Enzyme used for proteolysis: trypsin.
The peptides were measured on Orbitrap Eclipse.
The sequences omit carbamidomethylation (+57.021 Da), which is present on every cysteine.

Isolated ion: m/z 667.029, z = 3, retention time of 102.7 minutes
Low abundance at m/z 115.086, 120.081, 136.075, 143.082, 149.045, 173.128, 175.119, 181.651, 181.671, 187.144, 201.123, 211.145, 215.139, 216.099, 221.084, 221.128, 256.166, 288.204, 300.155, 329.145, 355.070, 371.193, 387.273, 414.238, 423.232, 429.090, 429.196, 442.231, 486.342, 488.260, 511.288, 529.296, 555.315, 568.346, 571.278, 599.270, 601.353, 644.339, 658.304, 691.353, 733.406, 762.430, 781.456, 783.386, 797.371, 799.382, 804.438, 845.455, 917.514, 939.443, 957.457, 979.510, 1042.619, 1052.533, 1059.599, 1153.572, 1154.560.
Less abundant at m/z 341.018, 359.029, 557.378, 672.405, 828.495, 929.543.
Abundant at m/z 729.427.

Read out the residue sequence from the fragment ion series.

Neutral mass 1998.065 Da (precursor m/z 667.029, 3+).

y-ion series, C-terminus onward, starting at 19.018 (water plus a proton):
y1 175.119: +156.101 = R
y2 288.204: +113.085 = L/I
y3 387.273: +99.069 = V
y4 486.342: +99.069 = V
y5 557.378: +71.036 = A
y6 672.405: +115.027 = D
y7 729.427: +57.022 = G
y8 828.495: +99.068 = V
y9 929.543: +101.048 = T
y10 1042.619: +113.076 = L/I
Last y ion to whole peptide (MH+): 956.45 = a stretch that the mass alone does not identify

b ladder (N-terminus first), start = proton (1.007):
b2 143.082: +142.075 = a gap consistent with A + A
b3 256.166: +113.084 = L/I
b4 371.193: +115.027 = D
b5 442.231: +71.038 = A
b6 555.315: +113.084 = L/I
b8 799.382: +244.067 = a mass that would fit D + E
b10 957.457: +158.075 = a mass that would fit A + S, or G + T

Together the steps give [gap 142.075]LDAL[gap 244.067][gap 158.075]LTVGDAVVLR, with each open stretch written as its mass. Leu and Ile weigh the same, so both are written L.

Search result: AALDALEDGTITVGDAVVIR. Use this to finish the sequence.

AA weighs 142.074, for the gap of 142.075.
ED weighs 244.070, for the gap of 244.067.
GT weighs 158.069, for the gap of 158.075.
The whole peptide comes to 1998.063 Da, against 1998.065 measured.

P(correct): 0.99
Assignments: y7 = 729.427, y9 = 929.543, y8 = 828.495, y5 = 557.378, y6 = 672.405, int(TV-CO) = 173.128, y1 = 175.119, b10-H2O = 939.443, y3 = 387.273, y4 = 486.342, b5 = 442.231, b4 = 371.193, int(ALD) = 300.155, b6 = 555.315, b10 = 957.457, int(TV) = 201.123, y2 = 288.204, int(TI-CO) = 187.144, b12-H2O = 1153.572, a5 = 414.238, a2 = 115.086, y10 = 1042.619, b3 = 256.166, int(TI) = 215.139, b11-H2O = 1052.533, b2 = 143.082, int(DALE) = 429.196, b8 = 799.382